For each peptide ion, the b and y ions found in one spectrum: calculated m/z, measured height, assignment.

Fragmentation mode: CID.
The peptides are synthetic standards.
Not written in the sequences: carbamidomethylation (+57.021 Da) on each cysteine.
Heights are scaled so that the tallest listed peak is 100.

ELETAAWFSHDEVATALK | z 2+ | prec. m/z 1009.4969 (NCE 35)
331.23 3 y3
372.18 1 b3
432.28 9 y4
473.22 1 b4
492.26 1 y9(2+)
503.32 10 y5
535.78 1 y10(2+)
544.26 3 b5
586.77 2 b10(2+)
602.39 8 y6
609.31 3 y11(2+)
615.30 8 b6
644.29 1 b11(2+)
702.35 14 y12(2+)
708.81 1 b12(2+)
731.43 13 y7
737.87 22 y13(2+)
758.34 2 b13(2+)
773.39 12 y14(2+)
793.86 3 b14(2+)
801.38 15 b7
823.91 39 y15(2+)
844.38 5 b15(2+)
846.46 18 y8
879.90 11 b16(2+)
888.43 22 y16(2+)
936.44 4 b17(2+)
944.98 7 y17(2+)
948.45 8 b8
983.52 48 y9
1035.48 7 b9
1070.55 72 y10
1172.54 9 b10
1217.62 100 y11
1287.56 12 b11
1403.70 68 y12
1416.61 8 b12
1474.73 37 y13
1515.68 13 b13
1545.77 11 y14
1586.71 10 b14
1646.82 4 y15
1687.76 5 b15
1758.80 10 b16
1775.86 1 y16
1871.88 8 b17

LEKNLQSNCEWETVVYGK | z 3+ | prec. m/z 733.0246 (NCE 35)
243.13 4 b2
243.14 4 b4(2+)
283.17 1 y5(2+)
299.68 2 b5(2+)
333.69 1 y6(2+)
363.71 4 b6(2+)
367.20 73 y3
371.23 8 b3
398.22 3 y7(2+)
464.25 4 b8(2+)
466.27 65 y4
485.27 9 b4
491.26 26 y8(2+)
544.26 16 b9(2+)
555.78 8 y9(2+)
565.33 25 y5
598.36 38 b5
608.78 35 b10(2+)
635.79 32 y10(2+)
666.38 96 y6
692.81 17 y11(2+)
701.82 16 b11(2+)
726.41 60 b6
736.33 1 y12(2+)
766.35 17 b12(2+)
795.42 100 y7
800.36 15 y13(2+)
813.45 18 b7
816.87 9 b13(2+)
856.90 2 y14(2+)
866.40 25 b14(2+)
913.92 8 y15(2+)
915.94 30 b15(2+)
927.49 17 b8
977.97 56 y16(2+)
981.50 89 y8
997.47 25 b16(2+)
1025.98 4 b17(2+)
1042.49 8 y17(2+)
1087.52 5 b9
1110.55 30 y9
1216.56 12 b10
1270.58 10 y10
1384.62 2 y11
1402.64 1 b11
1471.65 2 y12
1531.68 3 b12

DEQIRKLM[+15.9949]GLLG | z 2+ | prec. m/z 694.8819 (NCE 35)
245.08 19 b2
302.21 2 y3
359.23 2 y4
373.14 56 b3
374.23 9 y7(2+)
442.25 9 b7(2+)
452.28 4 y8(2+)
486.22 25 b4
506.26 8 y5
508.82 6 y9(2+)
515.77 13 b8(2+)
544.28 12 b9(2+)
572.85 40 y10(2+)
600.82 80 b10(2+)
619.35 22 y6
637.37 100 y11(2+)
642.32 61 b5
657.37 96 b11(2+)
747.44 14 y7
770.42 35 b6
883.50 52 b7
903.54 19 y8
1016.63 8 y9
1030.54 20 b8
1087.56 4 b9
1144.69 2 y10
1200.64 6 b10

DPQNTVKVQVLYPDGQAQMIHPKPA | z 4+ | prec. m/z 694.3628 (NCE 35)
187.11 1 y2
213.09 3 b2
265.15 1 y7(3+)
275.16 1 y5(2+)
315.20 8 y3
331.52 2 y9(3+)
341.15 6 b3
374.20 3 y10(3+)
392.20 2 b7(2+)
393.21 2 y11(3+)
397.22 4 y7(2+)
412.26 21 y4
431.55 3 y12(3+)
455.19 18 b4
461.25 9 y8(2+)
496.77 6 y9(2+)
505.77 15 b9(2+)
518.26 26 y14(3+)
549.31 16 y5
555.30 22 b10(2+)
555.95 18 y15(3+)
556.24 18 b5
560.80 7 y10(2+)
589.31 34 y11(2+)
611.84 41 b11(2+)
646.82 16 y12(2+)
655.30 47 b6
662.40 24 y6
664.68 40 y18(3+)
693.37 1 b12(2+)
695.35 1 y13(2+)
707.38 12 y19(3+)
740.41 32 y20(3+)
774.09 35 y21(3+)
776.88 100 y14(2+)
783.40 11 b7
788.40 7 b21(3+)
793.44 14 y7
799.41 12 b14(2+)
812.10 45 y22(3+)
820.75 6 b22(3+)
833.42 74 y15(2+)
854.79 19 y23(3+)
863.45 9 b23(3+)
882.47 28 b8
882.96 28 y16(2+)
891.95 13 b16(2+)
895.80 9 b24(3+)
921.50 10 y8
927.47 12 b17(2+)
991.50 10 b18(2+)
992.53 12 y9
996.52 10 y18(2+)
1010.53 7 b9
1060.57 4 y19(2+)
1109.59 6 b10
1113.56 4 b20(2+)
1120.59 1 y10
1160.63 3 y21(2+)
1177.61 3 y11
1182.09 1 b21(2+)
1217.65 1 y22(2+)
1222.68 5 b11
1230.62 1 b22(2+)
1281.68 1 y23(2+)
1292.64 1 y12
1294.67 1 b23(2+)
1385.74 6 b12
1389.69 2 y13
1482.80 1 b13
1552.76 1 y14

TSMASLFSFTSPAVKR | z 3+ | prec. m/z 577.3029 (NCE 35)
175.12 1 y1
189.09 4 b2
237.16 1 y4(2+)
285.69 1 y5(2+)
303.21 1 y2
320.13 1 b3
329.21 1 y6(2+)
379.73 1 y7(2+)
391.16 1 b4
402.28 1 y3
453.26 1 y8(2+)
473.32 1 y4
478.20 1 b5
496.78 2 y9(2+)
570.31 7 y10(2+)
570.37 7 y5
591.28 1 b6
626.86 3 y11(2+)
657.40 1 y6
670.37 25 y12(2+)
705.89 25 y13(2+)
738.35 1 b7
758.45 1 y7
771.41 100 y14(2+)
778.39 1 b15(2+)
814.93 10 y15(2+)
825.38 1 b8
905.52 1 y8
972.45 1 b9
992.55 1 y9
1073.50 1 b10
1139.62 1 y10
1160.53 1 b11
1339.74 1 y12
1410.77 1 y13

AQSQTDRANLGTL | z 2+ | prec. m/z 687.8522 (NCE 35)
200.10 2 b2
233.15 6 y2
287.14 2 b3
290.17 10 y3
372.72 1 y7(2+)
394.19 1 b7(2+)
403.26 8 y4
415.19 2 b4
429.71 1 b8(2+)
486.73 4 b9(2+)
516.24 3 b5
517.30 8 y5
543.27 39 b10(2+)
544.79 1 y10(2+)
571.78 18 b11(2+)
588.30 19 y11(2+)
588.34 19 y6
622.30 100 b12(2+)
631.27 6 b6
652.33 5 y12(2+)
744.44 6 y7
787.37 11 b7
858.41 19 b8
859.46 11 y8
960.51 9 y9
972.45 36 b9
1085.53 60 b10
1088.57 5 y10
1142.55 16 b11
1175.60 20 y11
1243.60 1 b12
1303.66 1 y12

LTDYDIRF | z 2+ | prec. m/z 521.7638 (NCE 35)
166.09 4 y1
215.14 27 b2
322.19 13 y2
330.17 8 b3
357.18 1 y5(2+)
414.70 2 y6(2+)
435.27 30 y3
439.22 21 b7(2+)
465.22 14 y7(2+)
493.23 6 b4
550.30 21 y4
608.26 15 b5
713.36 24 y5
721.34 5 b6
828.39 100 y6
877.44 10 b7
929.44 14 y7

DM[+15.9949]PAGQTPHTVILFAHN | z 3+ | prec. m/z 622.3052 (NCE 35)
263.07 100 b2
270.12 4 y2
301.16 1 y5(2+)
341.16 4 y3
360.12 3 b3
431.16 19 b4
476.20 3 b9(2+)
488.18 8 b5
488.23 8 y4
526.29 11 y9(2+)
526.73 11 b10(2+)
574.81 17 y10(2+)
576.26 4 b11(2+)
601.31 70 y5
616.24 1 b6
625.34 2 y11(2+)
632.80 3 b12(2+)
689.35 14 b13(2+)
689.37 14 y12(2+)
714.39 12 y6
717.88 87 y13(2+)
753.40 25 y14(2+)
762.88 6 b14(2+)
798.40 9 b15(2+)
813.46 4 y7
814.34 80 b8
866.93 18 b16(2+)
875.44 2 y16(2+)
914.51 3 y8
951.40 1 b9
1051.57 1 y9
1052.45 1 b10
1148.62 6 y10
1151.52 1 b11
1249.67 2 y11
1264.60 1 b12
1434.75 1 y13

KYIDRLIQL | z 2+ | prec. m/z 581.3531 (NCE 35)
260.16 11 y2
292.17 5 b2
373.24 4 y3
379.23 1 y6(2+)
405.25 4 b3
435.77 1 y7(2+)
451.78 10 b7(2+)
486.33 1 y4
515.81 100 b8(2+)
520.28 16 b4
642.43 23 y5
676.38 5 b5
757.46 17 y6
789.46 10 b6
870.54 52 y7
902.55 58 b7
1030.60 1 b8
1033.60 73 y8

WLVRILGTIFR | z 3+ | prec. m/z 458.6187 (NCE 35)
175.12 2 y1
218.14 1 y3(2+)
268.66 2 y4(2+)
278.17 1 b4(2+)
297.17 1 y5(2+)
300.17 20 b2
322.19 6 y2
334.72 4 b5(2+)
353.72 1 y6(2+)
391.26 22 b6(2+)
399.24 4 b3
419.77 4 b7(2+)
435.27 12 y3
470.29 1 b8(2+)
488.31 14 y8(2+)
526.83 2 b9(2+)
536.32 4 y4
537.84 100 y9(2+)
555.34 2 b4
593.34 31 y5
594.38 90 y10(2+)
600.37 2 b10(2+)
668.42 4 b5
706.42 1 y6
781.51 1 b6
819.51 1 y7
838.53 1 b7
939.58 1 b8
1052.66 1 b9